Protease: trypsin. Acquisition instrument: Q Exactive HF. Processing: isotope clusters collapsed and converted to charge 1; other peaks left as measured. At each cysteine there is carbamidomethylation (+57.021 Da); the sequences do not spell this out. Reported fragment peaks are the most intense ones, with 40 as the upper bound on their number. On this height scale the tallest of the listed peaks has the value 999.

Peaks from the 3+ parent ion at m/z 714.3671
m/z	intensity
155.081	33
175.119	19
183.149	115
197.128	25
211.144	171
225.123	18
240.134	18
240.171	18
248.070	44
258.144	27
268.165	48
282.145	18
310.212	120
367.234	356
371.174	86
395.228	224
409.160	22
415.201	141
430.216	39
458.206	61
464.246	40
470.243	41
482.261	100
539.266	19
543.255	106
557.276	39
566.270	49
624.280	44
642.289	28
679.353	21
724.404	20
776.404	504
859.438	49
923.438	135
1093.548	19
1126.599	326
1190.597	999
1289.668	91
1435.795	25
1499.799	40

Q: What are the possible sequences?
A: [-17.0265]-QIGISCPIVPGIM[+15.9949]PINNYR
Reliability: firm

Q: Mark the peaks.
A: y1 175.12 | y4 566.27 | y5 679.35 | y6 776.40 | y7 923.44 | y9 1093.55 | y10 1190.60 | y11 1289.67 | y13 1499.80 | b2 225.12 | b3 282.15 | b4 395.23 | b5 482.26 | b6 642.29 | y7-CH4SO 859.44 | y10-CH4SO 1126.60 | b5-H2O 464.25 | b6-H2O 624.28 | a2 197.13 | a4 367.23 | internal-PG 155.08 | internal-PI-CO 183.15 | internal-PI 211.14 | internal-GIS-H2O 240.13 | internal-SC 248.07 | internal-GIS 258.14 | internal-PGI 268.17 | internal-PIV 310.21 | internal-CPI 371.17 | internal-PGIM[+15.9949] 415.20 | internal-ISCP 458.21 | internal-CPIV 470.24

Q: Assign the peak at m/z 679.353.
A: m/z 679.353 is y5: the last 5 residues (INNYR), charge 1+.

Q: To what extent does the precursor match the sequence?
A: By calculation the m/z is 714.3676, which means an error of -0.7 ppm.